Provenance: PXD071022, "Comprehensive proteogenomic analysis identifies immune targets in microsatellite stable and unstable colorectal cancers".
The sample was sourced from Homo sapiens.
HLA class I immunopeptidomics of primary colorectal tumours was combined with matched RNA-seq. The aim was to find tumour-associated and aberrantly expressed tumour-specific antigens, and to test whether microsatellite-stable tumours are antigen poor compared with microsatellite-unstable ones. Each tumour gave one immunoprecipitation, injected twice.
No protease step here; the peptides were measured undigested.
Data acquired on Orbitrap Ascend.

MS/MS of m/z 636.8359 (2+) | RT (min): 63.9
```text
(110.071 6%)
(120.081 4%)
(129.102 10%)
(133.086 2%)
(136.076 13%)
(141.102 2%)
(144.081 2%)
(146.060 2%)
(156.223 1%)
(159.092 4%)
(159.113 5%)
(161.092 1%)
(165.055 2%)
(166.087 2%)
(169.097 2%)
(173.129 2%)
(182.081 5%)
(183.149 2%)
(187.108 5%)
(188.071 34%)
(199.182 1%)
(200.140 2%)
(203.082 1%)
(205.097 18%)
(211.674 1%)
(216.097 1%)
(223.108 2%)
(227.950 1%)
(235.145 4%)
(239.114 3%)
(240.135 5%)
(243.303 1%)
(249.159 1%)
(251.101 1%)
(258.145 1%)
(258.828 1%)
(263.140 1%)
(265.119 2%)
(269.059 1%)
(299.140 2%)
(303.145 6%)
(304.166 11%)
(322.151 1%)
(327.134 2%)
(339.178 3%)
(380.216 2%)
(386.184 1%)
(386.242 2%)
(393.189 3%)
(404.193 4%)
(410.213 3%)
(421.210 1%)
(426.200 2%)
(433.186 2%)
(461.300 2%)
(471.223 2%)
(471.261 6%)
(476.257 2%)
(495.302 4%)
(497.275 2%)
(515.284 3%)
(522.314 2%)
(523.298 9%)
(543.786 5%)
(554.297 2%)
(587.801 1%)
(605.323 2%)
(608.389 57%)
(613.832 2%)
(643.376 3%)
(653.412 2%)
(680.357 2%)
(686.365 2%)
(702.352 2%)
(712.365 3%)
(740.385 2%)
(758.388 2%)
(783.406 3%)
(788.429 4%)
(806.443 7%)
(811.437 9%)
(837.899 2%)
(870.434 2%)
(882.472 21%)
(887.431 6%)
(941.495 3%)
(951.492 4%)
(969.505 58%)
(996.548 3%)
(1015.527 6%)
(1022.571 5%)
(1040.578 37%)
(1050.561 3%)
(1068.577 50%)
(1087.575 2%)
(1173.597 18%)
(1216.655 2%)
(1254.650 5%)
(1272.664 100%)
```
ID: VSAKEKYYVW
Est. probability: 99%
Elemental formula: C62H89N13O16
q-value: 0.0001
Taxon: Homo sapiens
Order not shown by the fragments: none
Matched peaks: 136.076 -> imm(Y), 159.092 -> imm(W), 159.113 -> a(2), 169.097 -> b(2)-H2O, 187.108 -> b(2), 205.097 -> y(1), 240.135 -> b(3)-H2O, 258.145 -> b(3), 304.166 -> y(2), 386.242 -> b(4), 421.210 -> internal EKY, 426.200 -> internal YYV, 497.275 -> b(5)-H2O, 515.284 -> b(5), 543.786 -> y(8)(2+), 554.297 -> internal KYYV, 643.376 -> b(6), 758.388 -> y(5), 788.429 -> b(7)-H2O, 806.443 -> b(7), 887.431 -> y(6), 951.492 -> b(8)-H2O, 969.505 -> b(8), 1015.527 -> y(7), 1040.578 -> a(9), 1050.561 -> b(9)-H2O, 1068.577 -> b(9), 1173.597 -> y(9), 1272.664 -> precursor